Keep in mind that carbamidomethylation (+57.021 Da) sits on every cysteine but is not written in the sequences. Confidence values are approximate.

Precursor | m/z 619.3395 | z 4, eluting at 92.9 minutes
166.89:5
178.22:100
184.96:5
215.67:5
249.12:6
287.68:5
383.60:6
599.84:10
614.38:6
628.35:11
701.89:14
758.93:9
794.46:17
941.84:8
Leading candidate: QAAGK(gg)IFEIFGPVAHPFYVLR [60%]
Neutral mass: 2473.329 Da
Identified fragments: 599.84 is y10++ | 628.35 is y11++ | 701.89 is y12++ | 794.46 is y6

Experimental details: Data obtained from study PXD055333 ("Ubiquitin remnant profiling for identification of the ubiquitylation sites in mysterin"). Source species: Homo sapiens. Sample conditions: strain: HEK293T; material: cells; genotype: mysterin RING finger mutant (H4014N) overexpression; extract: K-ε-GG ubiquitin remnant peptide enrichment. The protease here was trypsin. Instrument: Orbitrap Fusion Lumos, HCD.